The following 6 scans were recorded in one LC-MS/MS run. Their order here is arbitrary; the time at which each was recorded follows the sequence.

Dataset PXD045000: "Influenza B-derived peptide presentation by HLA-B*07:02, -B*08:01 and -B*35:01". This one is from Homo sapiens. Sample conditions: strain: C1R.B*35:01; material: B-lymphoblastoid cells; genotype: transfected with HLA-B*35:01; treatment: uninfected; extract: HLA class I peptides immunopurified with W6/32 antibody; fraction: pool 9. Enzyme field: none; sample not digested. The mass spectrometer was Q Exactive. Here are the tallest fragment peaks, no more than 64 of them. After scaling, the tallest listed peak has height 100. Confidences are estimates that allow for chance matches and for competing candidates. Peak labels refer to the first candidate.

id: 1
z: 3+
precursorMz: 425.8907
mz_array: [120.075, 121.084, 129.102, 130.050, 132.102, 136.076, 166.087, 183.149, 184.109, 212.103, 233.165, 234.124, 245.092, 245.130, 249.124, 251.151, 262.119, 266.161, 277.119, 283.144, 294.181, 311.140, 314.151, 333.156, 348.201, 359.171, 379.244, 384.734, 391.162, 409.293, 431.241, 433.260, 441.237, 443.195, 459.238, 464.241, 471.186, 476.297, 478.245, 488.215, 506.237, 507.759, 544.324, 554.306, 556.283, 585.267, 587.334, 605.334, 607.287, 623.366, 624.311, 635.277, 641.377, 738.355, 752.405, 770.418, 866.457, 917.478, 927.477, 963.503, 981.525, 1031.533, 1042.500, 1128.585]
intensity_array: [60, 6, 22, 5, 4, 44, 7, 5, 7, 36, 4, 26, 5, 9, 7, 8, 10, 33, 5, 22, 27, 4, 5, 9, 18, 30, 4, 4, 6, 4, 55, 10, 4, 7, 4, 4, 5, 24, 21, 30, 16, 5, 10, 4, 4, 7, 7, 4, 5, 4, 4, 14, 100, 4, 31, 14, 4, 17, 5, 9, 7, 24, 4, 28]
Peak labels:
166.087 y1
294.181 y2
431.241 y3
544.324 y4
641.377 y5
770.418 y6
917.478 y7
1031.533 y8
1128.585 y9
245.130 b2
359.171 b3
506.237 b4
635.277 b5
752.405 y6-H2O
507.759 y8-NH3^2+
556.283 y9-NH3^2+
478.245 a4
607.287 a5
184.109 int PN-CO
212.103 int PN
234.124 int NF-CO
249.124 int FE-CO
251.151 int LH
262.119 int NF
266.161 int HK
277.119 int FE
348.201 int PLH
379.244 int LHK
391.162 int NFE
476.297 int PLHK
488.215 int PNFE
585.267 int PNFEP
Putative peptide: FPNFEPLHKF - 99%
Eluted at 51.9 min

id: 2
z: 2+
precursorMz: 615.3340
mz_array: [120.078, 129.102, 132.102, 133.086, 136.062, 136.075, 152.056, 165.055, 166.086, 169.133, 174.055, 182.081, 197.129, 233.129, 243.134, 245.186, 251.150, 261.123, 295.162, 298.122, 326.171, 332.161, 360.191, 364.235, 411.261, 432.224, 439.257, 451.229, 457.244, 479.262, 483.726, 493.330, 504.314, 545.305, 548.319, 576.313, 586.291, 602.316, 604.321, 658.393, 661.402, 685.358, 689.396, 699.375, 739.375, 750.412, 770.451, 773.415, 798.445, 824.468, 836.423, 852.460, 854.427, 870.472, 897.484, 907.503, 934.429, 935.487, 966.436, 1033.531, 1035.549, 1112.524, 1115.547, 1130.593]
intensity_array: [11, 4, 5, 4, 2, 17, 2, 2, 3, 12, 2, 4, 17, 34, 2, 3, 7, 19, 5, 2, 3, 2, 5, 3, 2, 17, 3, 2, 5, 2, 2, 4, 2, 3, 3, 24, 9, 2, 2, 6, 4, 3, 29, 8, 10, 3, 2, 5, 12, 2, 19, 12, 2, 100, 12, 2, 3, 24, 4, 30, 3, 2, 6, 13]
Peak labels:
182.081 y1
295.162 y2
432.224 y3
545.305 y4
658.393 y5
773.415 y6
870.472 y7
1033.531 y8
1130.593 y9
197.129 b2
360.191 b3
457.244 b4
685.358 b6
798.445 b7
935.487 b8
852.460 y7-H2O
169.133 a2
907.503 a8
233.129 int PY-CO
251.150 int LH
261.123 int PY
326.171 int PDL
364.235 int LLH
439.257 int PDLL
479.262 int DLLH
576.313 int PDLLH
586.291 int PYPDL
689.396 int PDLLHL
699.375 int PYPDLL
136.075 Imm-Y
Putative peptide: VPYPDLLHLY - 99%
Eluted at 70.0 min

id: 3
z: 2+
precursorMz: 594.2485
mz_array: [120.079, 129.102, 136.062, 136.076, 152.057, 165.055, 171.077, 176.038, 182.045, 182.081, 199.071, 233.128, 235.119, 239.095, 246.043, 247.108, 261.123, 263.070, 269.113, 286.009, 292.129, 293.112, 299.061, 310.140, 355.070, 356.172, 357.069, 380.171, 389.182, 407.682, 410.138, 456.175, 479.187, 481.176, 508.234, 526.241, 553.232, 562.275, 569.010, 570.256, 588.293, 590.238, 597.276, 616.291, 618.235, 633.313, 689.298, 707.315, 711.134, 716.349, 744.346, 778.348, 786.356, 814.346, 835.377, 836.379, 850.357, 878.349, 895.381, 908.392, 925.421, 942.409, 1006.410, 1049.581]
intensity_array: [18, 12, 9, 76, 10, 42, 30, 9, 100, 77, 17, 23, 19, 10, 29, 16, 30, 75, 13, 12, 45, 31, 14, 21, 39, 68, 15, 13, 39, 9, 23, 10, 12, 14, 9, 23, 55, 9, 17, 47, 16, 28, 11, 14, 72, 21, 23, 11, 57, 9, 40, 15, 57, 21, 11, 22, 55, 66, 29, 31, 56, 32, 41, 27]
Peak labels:
182.081 y1
310.140 y2
570.256 y4
707.315 y5
778.348 y6
925.421 y7
263.070 b2
410.138 b3
481.176 b4
618.235 b5
878.349 b7
1006.410 b8
292.129 y2-H2O
293.112 y2-NH3
456.175 y3-NH3
553.232 y4-NH3
908.392 y7-NH3
199.071 b2-CH4SO
942.409 b8-CH4SO
590.238 a5
850.357 a7
356.172 int FAH
389.182 int PYQ
526.241 int HPYQ
120.079 Imm-F
136.076 Imm-Y
Putative peptide: DM(ox)FAHPYQY - 99%
Eluted at 41.4 min

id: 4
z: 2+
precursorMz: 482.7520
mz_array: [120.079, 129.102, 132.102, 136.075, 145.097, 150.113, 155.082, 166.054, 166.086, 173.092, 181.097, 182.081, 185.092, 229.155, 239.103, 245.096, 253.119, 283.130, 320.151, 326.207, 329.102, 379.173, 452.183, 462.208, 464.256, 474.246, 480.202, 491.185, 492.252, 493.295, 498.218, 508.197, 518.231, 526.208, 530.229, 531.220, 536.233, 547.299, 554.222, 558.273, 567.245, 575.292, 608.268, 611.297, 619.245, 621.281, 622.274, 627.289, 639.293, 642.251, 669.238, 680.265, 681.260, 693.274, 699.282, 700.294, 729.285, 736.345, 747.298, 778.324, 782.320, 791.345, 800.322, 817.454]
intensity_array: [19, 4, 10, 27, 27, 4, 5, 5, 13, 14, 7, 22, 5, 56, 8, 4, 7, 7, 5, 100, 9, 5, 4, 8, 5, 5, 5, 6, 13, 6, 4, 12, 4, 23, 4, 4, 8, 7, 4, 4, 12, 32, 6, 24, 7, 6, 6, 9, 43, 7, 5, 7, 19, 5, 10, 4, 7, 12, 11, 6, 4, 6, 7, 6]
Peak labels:
132.102 y1
229.155 y2
326.207 y3
817.454 y8
245.096 b2
526.208 b5
639.293 b6
320.151 b6^2+
736.345 b7
181.097 b2-CH4SO
462.208 b5-CH4SO
508.197 b5-H2O
575.292 b6-CH4SO
621.281 b6-H2O
611.297 a6
379.173 int PGSH
Putative peptide: M(ox)PGSHLPPL - 99%
Eluted at 37.7 min

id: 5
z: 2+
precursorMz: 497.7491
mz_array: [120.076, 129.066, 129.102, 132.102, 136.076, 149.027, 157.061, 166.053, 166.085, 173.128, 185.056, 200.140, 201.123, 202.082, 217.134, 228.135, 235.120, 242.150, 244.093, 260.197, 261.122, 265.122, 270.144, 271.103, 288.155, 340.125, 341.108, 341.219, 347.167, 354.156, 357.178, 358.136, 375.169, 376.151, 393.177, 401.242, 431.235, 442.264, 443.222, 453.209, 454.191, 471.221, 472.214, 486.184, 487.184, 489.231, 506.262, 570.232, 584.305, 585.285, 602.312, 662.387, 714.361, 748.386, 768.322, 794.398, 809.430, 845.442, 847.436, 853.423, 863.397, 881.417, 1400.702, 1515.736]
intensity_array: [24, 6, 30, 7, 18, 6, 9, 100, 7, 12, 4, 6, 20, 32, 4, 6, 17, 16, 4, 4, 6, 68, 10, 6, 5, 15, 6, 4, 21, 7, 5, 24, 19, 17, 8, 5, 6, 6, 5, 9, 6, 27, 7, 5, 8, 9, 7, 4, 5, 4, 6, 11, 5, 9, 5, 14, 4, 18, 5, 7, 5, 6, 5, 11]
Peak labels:
166.053 y1
265.122 y2
393.177 y3
506.262 y4
202.082 b2
376.151 b4
489.231 b5
602.312 b6
201.123 y2-CH4SO
375.169 y3-H2O
442.264 y4-CH4SO
185.056 b2-NH3
271.103 b3-H2O
358.136 b4-H2O
471.221 b5-H2O
584.305 b6-H2O
585.285 b6-NH3
261.122 a3
200.140 int QV-CO
228.135 int QV
242.150 int IQ
270.144 int SSI-H2O
288.155 int SSI
341.219 int IQV
401.242 int SSII
Putative peptide: NSSSIIQVM(ox) - 99%
Eluted at 44.3 min

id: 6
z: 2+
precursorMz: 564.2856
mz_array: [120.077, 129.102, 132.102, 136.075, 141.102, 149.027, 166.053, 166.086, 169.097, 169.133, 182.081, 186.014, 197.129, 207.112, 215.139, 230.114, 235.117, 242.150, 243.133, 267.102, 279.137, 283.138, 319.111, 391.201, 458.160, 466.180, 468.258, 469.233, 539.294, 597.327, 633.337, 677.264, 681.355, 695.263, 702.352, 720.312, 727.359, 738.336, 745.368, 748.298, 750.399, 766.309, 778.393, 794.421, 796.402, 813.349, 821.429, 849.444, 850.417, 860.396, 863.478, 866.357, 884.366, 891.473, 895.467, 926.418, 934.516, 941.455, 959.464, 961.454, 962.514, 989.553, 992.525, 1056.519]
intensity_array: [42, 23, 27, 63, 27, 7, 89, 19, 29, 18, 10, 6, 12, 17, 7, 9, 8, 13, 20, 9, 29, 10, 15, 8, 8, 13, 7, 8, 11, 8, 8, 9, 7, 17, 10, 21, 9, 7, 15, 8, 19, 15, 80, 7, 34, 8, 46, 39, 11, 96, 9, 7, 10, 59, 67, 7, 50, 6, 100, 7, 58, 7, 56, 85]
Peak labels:
166.053 y1
279.137 y2
745.368 y5
860.396 y6
959.464 y7
1056.519 y8
169.097 b2
539.294 b5
702.352 b6
962.514 b8
215.139 y2-CH4SO
796.402 y6-CH4SO
895.467 y7-CH4SO
941.455 y7-H2O
992.525 y8-CH4SO
141.102 a2
934.516 a8
468.258 int PVDR
778.393 int PVDRYF
136.075 Imm-Y
Putative peptide: APVDRYFLM(ox) - 99%
Eluted at 48.3 min